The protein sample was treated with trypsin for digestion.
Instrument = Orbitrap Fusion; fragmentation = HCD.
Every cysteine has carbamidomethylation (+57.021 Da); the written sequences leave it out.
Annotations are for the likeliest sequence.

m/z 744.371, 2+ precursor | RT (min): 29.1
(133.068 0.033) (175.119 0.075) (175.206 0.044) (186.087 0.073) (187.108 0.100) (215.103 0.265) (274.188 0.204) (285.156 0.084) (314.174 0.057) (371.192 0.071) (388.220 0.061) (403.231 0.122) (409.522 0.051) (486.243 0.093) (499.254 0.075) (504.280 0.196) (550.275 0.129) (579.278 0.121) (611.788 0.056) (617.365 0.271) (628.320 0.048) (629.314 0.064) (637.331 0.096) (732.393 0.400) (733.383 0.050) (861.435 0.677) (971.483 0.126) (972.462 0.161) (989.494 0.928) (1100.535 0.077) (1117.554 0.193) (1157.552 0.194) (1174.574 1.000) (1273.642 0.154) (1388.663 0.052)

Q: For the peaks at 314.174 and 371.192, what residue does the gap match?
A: Difference 57.018, in line with glycine (G) (residue mass 57.021).

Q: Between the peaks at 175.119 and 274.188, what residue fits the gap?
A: Difference 99.069, in line with valine (V) (residue mass 99.068).

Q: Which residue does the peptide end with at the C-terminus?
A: It is arginine (R).

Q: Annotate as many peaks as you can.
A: 175.119 [y_1], 186.087 [int(GQ)], 187.108 [a_2], 215.103 [b_2], 274.188 [y_2], 285.156 [int(VGQ)], 314.174 [b_3], 371.192 [b_4], 403.231 [y_3], 486.243 [y_8-H2O++], 499.254 [b_5], 504.280 [y_4], 550.275 [y_9-H2O++], 579.278 [y_10-NH3++], 617.365 [y_5], 628.320 [y_11-H2O++], 637.331 [y_11++], 732.393 [y_6], 861.435 [y_7], 971.483 [y_8-H2O], 972.462 [y_8-NH3], 989.494 [y_8], 1100.535 [y_9-NH3], 1117.554 [y_9], 1157.552 [y_10-NH3], 1174.574 [y_10], 1273.642 [y_11], 1388.663 [y_12]

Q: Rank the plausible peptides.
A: VDVGQQEDLTEVR
Conf.: high, 99%
Alternatives: n/a

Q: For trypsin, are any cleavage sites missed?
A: None.

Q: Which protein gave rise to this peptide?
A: Argininosuccinate synthase (argG, A0A0D8FSV4), residues 35 to 47.

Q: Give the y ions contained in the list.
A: y1, y2, y3, y4, y5, y6, y7, y8, y9, y10, y11 and y12.

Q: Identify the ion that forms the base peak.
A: The signal at m/z 1174.574 corresponds to y_10, namely the last 10 residues (GQQEDLTEVR), charge 1+.